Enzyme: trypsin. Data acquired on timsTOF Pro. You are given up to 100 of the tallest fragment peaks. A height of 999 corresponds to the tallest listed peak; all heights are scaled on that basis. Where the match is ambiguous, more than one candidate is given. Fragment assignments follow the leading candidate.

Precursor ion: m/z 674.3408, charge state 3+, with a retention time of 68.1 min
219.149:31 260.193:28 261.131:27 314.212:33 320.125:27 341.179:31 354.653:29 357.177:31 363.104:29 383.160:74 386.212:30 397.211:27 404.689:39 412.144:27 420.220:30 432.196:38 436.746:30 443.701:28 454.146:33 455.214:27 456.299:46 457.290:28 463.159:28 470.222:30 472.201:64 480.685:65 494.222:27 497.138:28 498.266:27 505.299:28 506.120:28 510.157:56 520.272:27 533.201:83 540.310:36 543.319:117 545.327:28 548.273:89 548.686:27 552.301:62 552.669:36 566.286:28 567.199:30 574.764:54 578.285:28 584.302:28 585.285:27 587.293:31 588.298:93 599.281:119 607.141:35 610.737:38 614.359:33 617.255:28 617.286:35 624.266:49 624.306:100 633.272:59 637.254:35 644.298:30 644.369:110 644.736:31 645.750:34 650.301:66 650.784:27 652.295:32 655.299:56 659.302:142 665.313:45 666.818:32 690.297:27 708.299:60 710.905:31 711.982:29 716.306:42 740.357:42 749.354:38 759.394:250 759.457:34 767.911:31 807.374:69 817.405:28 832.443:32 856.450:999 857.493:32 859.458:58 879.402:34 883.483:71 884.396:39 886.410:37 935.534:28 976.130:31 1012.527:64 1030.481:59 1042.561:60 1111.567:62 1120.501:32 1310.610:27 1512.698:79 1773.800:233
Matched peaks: 456.299 y4, 543.319 y5 +S, 644.369 y6 +T, 759.394 y7 +D, 856.450 y8 +P, 1042.561 y10 +SV, 548.273 b5, 708.299 b6 +C[Carbamidomethyl], 807.374 b7 +V, 420.220 y8-NH3^2+, 690.297 b6-H2O, 219.149 a2, 520.272 a5, 472.201 int. PDTSA, 585.285 int. PDTSAI
Candidate: VFVDSC[Carbamidomethyl]VATSVPDTSAIPR (0.99)
PTMs: carbamidomethylation on C6
Observed mass: 2020.001 Da